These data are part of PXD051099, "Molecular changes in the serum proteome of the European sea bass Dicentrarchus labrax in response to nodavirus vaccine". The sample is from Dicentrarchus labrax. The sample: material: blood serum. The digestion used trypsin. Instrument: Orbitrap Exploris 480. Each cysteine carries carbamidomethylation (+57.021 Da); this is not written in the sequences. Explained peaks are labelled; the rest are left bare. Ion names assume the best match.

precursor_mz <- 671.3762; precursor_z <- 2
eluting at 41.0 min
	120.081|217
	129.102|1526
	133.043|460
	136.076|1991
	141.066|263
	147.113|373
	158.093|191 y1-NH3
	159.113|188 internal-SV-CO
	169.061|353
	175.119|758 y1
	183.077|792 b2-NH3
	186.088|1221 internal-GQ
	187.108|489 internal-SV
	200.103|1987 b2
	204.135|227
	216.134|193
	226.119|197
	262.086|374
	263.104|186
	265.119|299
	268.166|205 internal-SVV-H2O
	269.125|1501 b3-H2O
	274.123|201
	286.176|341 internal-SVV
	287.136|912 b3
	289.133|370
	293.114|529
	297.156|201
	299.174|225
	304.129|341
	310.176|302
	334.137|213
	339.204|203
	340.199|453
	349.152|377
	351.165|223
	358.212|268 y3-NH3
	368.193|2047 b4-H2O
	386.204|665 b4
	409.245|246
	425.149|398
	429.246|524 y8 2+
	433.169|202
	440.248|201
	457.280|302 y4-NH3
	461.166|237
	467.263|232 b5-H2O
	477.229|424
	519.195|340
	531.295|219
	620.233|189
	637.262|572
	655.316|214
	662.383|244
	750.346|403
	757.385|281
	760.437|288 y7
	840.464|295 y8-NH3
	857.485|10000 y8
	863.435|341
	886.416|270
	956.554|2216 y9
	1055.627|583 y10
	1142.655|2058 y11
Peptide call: AQSVVPGQTVSIR 99%
Formula: C57H100N18O19
Theoretical neutral mass: 1340.7412 Da